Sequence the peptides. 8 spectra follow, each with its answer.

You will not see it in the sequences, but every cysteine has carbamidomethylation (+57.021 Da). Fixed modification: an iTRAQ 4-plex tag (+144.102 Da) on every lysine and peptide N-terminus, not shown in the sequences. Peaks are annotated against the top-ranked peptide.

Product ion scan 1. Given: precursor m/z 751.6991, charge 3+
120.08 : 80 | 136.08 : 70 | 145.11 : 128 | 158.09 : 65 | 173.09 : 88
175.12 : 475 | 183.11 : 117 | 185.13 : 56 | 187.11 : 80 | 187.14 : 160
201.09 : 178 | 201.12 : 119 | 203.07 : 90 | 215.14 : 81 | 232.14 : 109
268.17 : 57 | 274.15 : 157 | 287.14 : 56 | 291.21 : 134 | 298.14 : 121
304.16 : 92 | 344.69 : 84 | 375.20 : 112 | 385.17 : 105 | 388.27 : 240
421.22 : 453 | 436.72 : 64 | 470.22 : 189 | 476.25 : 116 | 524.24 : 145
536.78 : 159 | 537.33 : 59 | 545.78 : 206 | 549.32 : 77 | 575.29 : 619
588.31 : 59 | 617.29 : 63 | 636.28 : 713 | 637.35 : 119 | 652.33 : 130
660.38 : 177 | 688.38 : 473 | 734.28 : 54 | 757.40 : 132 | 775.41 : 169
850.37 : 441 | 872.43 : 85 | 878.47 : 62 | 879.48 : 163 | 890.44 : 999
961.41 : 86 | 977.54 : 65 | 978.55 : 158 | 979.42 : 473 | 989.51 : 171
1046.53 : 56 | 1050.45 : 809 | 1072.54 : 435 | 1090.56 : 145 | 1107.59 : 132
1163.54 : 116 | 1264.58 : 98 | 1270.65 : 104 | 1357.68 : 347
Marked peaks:
890.44  b(7)
1050.45  y(9)
636.28  y(5)
575.29  b(4)
175.12  y(1)
979.42  y(8)
688.38  b(5)
421.22  b(2)
850.37  y(7)
1072.54  b(9)-H2O
470.22  internal PGLSD
201.09  internal AE
660.38  a(5)
989.51  b(8)
775.41  b(6)
187.14  internal TI-CO
274.15  b(1)
1090.56  b(9)
757.40  b(6)-H2O
145.11  intact tag
201.12  internal LS
183.11  internal LS-H2O
476.25  y(4)
1163.54  y(10)
375.20  y(3)
1264.58  y(11)
304.16  y(2)
203.07  internal SD
173.09  internal TA
961.41  y(8)-H2O
872.43  b(7)-H2O
215.14  internal TI
120.08  F immonium
158.09  y(1)-NH3
268.17  internal PGL
185.13  internal IA
287.14  y(2)-NH3
734.28  y(6)-NH3
Proposed sequence: EFPGLSDVTIAEVDCTAER (prob. 0.99)
Modifications: only the fixed ones; Theoretical neutral mass: 2252.0753 Da; Mass error: +0.1 ppm; Protein's organism: Mus musculus; Order taken from the database: P3-G4, V13-D14

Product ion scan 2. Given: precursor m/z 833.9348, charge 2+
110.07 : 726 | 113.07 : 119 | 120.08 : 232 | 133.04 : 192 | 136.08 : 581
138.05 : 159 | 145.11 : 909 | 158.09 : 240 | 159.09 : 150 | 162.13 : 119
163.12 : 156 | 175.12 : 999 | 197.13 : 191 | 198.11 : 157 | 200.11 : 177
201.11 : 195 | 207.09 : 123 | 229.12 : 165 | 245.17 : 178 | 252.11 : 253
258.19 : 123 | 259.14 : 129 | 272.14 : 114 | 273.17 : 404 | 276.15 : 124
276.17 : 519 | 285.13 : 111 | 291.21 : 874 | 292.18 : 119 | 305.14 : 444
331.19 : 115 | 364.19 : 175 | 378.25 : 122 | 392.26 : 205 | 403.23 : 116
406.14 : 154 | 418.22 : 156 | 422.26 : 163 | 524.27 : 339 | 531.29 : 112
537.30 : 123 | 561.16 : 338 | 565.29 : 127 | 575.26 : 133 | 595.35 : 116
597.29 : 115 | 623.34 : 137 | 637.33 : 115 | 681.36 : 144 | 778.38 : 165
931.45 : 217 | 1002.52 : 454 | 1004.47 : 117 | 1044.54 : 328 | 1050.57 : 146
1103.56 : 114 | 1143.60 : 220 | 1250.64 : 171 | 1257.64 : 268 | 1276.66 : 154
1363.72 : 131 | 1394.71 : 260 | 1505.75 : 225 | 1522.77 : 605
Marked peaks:
175.12  y(1)
145.11  intact tag
110.07  H immonium
136.08  Y immonium
276.17  y(2)
273.17  b(1)
524.27  b(3)
1044.54  y(8)
1257.64  y(10)
1394.71  y(11)
158.09  y(1)-NH3
1143.60  y(9)
931.45  y(7)
245.17  a(1)
364.19  internal LSY
681.36  y(5)
623.34  b(4)
259.14  y(2)-NH3
403.23  b(6)-H2O++
595.35  a(4)
Proposed sequence: QHNVLSYLYETR (prob. 0.99)
Modifications: only the fixed ones; Theoretical neutral mass: 1665.8597 Da; Mass error: -2.8 ppm; Protein's organism: Mus musculus; Order taken from the database: S6-Y7, L8-E10

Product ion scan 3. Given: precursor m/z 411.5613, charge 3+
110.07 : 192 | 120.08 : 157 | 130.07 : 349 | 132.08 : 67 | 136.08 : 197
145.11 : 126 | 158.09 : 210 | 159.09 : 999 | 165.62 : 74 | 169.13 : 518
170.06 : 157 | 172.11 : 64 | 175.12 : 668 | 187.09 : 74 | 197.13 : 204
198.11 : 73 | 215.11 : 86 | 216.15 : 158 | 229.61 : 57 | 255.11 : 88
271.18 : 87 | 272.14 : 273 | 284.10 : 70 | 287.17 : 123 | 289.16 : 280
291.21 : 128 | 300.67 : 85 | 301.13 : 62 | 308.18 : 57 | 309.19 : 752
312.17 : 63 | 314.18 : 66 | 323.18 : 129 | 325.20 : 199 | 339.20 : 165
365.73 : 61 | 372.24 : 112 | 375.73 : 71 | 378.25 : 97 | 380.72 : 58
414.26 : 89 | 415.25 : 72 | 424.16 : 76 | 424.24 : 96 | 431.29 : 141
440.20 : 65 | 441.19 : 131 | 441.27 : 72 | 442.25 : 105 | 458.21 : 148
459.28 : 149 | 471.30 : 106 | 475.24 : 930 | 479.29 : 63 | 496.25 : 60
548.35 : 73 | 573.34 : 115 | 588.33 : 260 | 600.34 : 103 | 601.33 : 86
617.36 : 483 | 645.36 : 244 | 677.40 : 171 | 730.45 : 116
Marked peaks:
159.09  W immonium
475.24  y(3)
175.12  y(1)
617.36  a(4)
289.16  y(2)
272.14  y(2)-NH3
588.33  y(4)
645.36  b(4)
158.09  y(1)-NH3
459.28  b(3)
458.21  y(3)-NH3
431.29  a(3)
323.18  b(4)++
145.11  intact tag
442.25  b(3)-NH3
441.27  b(3)-H2O
301.13  internal WN
229.61  y(3)-NH3++
Proposed sequence: RGTWIWNR (prob. 0.99)
Modifications: only the fixed ones; Theoretical neutral mass: 1231.6696 Da; Mass error: -6.1 ppm; Protein's organism: Mus musculus; Order taken from the database: R1-T3

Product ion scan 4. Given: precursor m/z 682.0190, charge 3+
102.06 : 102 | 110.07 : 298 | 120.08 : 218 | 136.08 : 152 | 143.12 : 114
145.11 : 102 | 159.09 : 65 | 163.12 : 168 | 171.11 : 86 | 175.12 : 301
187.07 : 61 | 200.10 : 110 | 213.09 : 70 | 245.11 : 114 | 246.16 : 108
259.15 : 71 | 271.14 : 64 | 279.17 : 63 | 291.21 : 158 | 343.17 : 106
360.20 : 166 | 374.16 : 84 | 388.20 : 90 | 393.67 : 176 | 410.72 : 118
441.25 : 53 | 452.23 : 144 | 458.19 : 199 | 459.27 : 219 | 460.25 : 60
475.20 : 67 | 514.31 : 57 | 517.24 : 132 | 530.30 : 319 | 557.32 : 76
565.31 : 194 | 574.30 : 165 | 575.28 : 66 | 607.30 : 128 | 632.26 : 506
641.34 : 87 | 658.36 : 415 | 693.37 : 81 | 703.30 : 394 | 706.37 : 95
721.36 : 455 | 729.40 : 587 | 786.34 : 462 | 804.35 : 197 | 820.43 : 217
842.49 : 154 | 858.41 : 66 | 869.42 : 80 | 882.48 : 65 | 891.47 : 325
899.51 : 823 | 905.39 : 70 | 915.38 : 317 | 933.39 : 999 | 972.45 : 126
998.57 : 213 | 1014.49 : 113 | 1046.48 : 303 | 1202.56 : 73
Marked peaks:
933.39  b(7)
899.51  y(9)
729.40  y(7)
632.26  b(4)
786.34  b(6)-H2O
658.36  y(6)
703.30  b(5)
530.30  y(5)
915.38  b(7)-H2O
1046.48  b(8)
175.12  y(1)
459.27  y(4)
998.57  y(10)
804.35  b(6)
360.20  y(3)
842.49  y(8)
517.24  b(3)
143.12  internal GL-CO
200.10  internal AQ
246.16  y(2)
343.17  y(3)-NH3
145.11  intact tag
102.06  E immonium
388.20  b(2)
641.34  y(6)-NH3
171.11  internal GL
1202.56  b(10)
259.15  b(1)
905.39  a(7)
882.48  y(9)-NH3
271.14  internal AQA
187.07  internal DA
Proposed sequence: NEEDATELVGLAQAVNAR (prob. 0.99)
Modifications: only the fixed ones; Theoretical neutral mass: 2043.0354 Da; Mass error: -0.1 ppm; Protein's organism: Mus musculus; Order taken from the database: none

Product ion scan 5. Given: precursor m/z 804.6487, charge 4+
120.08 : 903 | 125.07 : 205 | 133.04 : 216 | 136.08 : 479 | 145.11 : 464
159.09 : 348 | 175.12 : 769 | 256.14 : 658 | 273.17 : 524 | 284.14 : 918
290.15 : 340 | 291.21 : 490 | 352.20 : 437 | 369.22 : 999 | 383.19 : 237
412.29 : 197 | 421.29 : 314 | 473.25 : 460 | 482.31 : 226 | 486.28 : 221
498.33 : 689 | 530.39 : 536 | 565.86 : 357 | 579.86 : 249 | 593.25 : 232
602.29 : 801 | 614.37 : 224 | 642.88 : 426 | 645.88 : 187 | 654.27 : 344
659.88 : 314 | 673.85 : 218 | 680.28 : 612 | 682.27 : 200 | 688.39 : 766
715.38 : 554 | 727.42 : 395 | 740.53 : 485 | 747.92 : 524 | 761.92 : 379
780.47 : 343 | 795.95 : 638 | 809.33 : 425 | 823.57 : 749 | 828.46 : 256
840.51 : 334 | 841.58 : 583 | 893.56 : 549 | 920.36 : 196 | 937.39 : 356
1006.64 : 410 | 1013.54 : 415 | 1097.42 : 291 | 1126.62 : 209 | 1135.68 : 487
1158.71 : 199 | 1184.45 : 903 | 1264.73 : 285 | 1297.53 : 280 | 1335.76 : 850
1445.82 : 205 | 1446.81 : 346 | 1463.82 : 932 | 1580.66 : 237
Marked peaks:
284.14  internal PW
120.08  F immonium
1184.45  y(10)
175.12  y(1)
688.39  b(10)++
823.57  b(5)-H2O
498.33  b(7)++
256.14  internal PW-CO
680.28  y(6)
841.58  b(5)
530.39  b(2)
740.53  b(4)
136.08  Y immonium
145.11  intact tag
809.33  y(7)
761.92  b(11)++
937.39  y(8)
159.09  W immonium
290.15  y(2)
421.29  b(5)++
659.88  b(9)++
1097.42  y(9)
1297.53  y(11)
579.86  b(8)++
1580.66  y(13)
593.25  y(5)
133.04  C(cam) immonium
682.27  internal PGYCGF
1158.71  b(8)
412.29  b(5)-H2O++
920.36  y(8)-NH3
Proposed sequence: KLPITPGYCGFIPWLSCQESSSEDR (prob. 0.99)
Modifications: only the fixed ones; Theoretical neutral mass: 3214.5671 Da; Mass error: -0.4 ppm; Protein's organism: Mus musculus; Order taken from the database: K1-L2, P3-I4, P6-G7, P13-W14, S21-E23

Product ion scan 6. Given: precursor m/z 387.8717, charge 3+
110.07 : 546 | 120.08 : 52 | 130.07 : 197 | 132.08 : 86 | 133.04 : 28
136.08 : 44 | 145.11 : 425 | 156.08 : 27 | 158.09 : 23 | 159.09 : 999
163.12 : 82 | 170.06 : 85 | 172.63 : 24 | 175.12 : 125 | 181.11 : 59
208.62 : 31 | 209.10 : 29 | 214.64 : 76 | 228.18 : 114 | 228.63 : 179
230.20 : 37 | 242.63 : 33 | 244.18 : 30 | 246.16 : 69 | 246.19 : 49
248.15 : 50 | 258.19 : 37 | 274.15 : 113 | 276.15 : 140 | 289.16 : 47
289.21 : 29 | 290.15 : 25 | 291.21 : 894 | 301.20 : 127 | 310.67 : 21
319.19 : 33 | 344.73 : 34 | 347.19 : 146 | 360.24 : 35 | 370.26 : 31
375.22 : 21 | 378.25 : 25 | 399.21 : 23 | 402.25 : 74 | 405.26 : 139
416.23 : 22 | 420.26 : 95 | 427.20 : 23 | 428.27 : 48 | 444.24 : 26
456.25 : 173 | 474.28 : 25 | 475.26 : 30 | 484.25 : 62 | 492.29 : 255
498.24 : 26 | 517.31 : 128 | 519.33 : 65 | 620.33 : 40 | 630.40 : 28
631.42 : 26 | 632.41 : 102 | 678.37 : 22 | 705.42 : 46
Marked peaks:
159.09  W immonium
291.21  y(1)
110.07  H immonium
145.11  intact tag
492.29  y(3)
456.25  a(3)
347.19  b(2)
276.15  b(1)
405.26  y(2)
484.25  b(3)
181.11  internal AH-CO
248.15  a(1)
319.19  a(2)
242.63  b(3)++
475.26  y(3)-NH3
209.10  internal AH
474.28  y(3)-H2O
399.21  y(5)-H2O++
678.37  y(4)
Proposed sequence: MAHWSNK (prob. 0.99)
Modifications: only the fixed ones; Theoretical neutral mass: 1160.6004 Da; Mass error: -6.2 ppm; Protein's organism: Mus musculus; Order taken from the database: none

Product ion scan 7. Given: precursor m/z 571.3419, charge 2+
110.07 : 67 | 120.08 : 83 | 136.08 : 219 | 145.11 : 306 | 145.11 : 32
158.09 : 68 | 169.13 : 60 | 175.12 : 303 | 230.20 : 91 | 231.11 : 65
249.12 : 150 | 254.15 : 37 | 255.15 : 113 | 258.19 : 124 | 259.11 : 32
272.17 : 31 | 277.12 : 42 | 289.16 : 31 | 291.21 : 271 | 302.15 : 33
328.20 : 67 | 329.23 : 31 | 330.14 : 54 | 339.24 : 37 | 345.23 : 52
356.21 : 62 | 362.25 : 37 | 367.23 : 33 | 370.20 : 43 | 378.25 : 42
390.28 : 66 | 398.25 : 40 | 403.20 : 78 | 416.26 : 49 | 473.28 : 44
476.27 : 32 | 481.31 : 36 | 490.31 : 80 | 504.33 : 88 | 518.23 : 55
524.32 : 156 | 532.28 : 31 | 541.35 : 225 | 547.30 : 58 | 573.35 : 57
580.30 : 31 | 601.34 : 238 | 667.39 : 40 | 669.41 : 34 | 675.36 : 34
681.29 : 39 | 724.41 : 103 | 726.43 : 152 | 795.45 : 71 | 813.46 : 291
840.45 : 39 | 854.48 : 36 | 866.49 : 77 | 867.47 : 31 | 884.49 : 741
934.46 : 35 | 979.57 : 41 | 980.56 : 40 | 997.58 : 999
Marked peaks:
884.49  y(9)
145.11  intact tag
175.12  y(1)
813.46  y(8)
601.34  b(5)
541.35  y(5)
524.32  y(5)-NH3
726.43  y(7)
258.19  b(1)
230.20  a(1)
866.49  y(9)-H2O
795.45  y(8)-H2O
158.09  y(1)-NH3
328.20  y(3)-NH3
573.35  a(5)
345.23  y(3)
416.26  b(3)
473.28  b(4)
398.25  b(3)-H2O
254.15  internal PVG
854.48  b(8)
669.41  y(6)
367.23  internal PVGL
867.47  y(9)-NH3
329.23  b(2)
Proposed sequence: LASGQPVGLR (prob. 0.99)
Modifications: only the fixed ones; Theoretical neutral mass: 1140.6737 Da; Mass error: -3.9 ppm; Protein's organism: Mus musculus; Order taken from the database: P6-V7

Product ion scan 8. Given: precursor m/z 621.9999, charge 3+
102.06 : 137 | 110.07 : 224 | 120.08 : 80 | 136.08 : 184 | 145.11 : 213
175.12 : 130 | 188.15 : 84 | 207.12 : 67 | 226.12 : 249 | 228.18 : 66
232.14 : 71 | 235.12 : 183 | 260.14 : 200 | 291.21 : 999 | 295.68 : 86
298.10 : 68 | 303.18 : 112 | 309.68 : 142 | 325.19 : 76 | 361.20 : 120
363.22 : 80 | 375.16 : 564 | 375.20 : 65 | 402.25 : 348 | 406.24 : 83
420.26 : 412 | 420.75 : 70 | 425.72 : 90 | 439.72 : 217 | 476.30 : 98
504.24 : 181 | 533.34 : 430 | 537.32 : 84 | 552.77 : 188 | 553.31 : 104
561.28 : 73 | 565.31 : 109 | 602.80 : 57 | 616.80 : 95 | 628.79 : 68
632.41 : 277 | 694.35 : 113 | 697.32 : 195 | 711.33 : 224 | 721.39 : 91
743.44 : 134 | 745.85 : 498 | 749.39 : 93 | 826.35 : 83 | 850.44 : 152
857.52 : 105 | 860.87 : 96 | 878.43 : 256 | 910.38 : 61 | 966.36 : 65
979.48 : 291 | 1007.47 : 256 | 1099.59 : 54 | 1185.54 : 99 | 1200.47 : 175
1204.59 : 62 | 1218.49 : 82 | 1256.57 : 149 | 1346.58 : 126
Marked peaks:
291.21  y(1)
533.34  y(3)
420.26  y(2)
402.25  y(2)-H2O
979.48  a(7)
632.41  y(4)
1007.47  b(7)
878.43  b(6)
226.12  internal PQ
439.72  b(6)++
145.11  intact tag
552.77  b(8)++
136.08  Y immonium
504.24  b(7)++
850.44  a(6)
309.68  b(4)++
102.06  E immonium
743.44  y(5)-NH3
857.52  y(6)
616.80  b(9)++
749.39  b(5)
721.39  a(5)
325.19  internal PQV
420.75  y(6)-NH3++
375.20  b(5)++
Proposed sequence: RYGPMEEPQVIEK (prob. 0.99)
Modifications: only the fixed ones; Theoretical neutral mass: 1862.9804 Da; Mass error: -1.4 ppm; Protein's organism: Mus musculus; Order taken from the database: R1-P4

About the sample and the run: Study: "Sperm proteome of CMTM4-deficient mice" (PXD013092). The sample derives from Mus musculus. Conditions of this sample: material: sperm; itraq mix: Cmtm4 knockout and wild type. Digested with trypsin. Recorded on Q Exactive.